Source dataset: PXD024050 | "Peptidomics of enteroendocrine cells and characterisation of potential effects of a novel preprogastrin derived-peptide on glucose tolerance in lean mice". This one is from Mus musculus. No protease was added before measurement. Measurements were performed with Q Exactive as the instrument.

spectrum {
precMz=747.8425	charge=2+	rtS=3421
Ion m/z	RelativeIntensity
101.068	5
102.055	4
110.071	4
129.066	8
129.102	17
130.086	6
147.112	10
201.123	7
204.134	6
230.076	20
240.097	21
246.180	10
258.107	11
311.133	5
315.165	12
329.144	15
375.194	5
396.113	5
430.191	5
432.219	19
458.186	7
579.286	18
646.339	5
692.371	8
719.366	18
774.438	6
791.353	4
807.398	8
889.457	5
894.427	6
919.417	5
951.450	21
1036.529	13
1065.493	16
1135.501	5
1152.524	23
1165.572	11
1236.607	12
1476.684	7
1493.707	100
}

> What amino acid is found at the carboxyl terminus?
It is lysine (K).

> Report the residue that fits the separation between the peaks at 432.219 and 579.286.
gap=147.067; residue=phenylalanine (F); residue mass=147.068

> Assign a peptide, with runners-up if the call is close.
- GGDLSNGSDLFGGNGK (confidence 99%)

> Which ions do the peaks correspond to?
y1-H2O (129.102) | y1-NH3 (130.086) | y1 (147.112) | y2 (204.134) | b3 (230.076) | int. LSN (315.165) | y4 (375.194) | b5 (430.191) | y5 (432.219) | y6 (579.286) | y7 (692.371) | y8 (807.398) | y9 (894.427) | y10 (951.450) | y11 (1065.493) | y12-NH3 (1135.501) | y12 (1152.524)

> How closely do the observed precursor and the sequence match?
The deviation from the calculated m/z of 747.8446 is -2.8 ppm.

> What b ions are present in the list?
b3 and b5.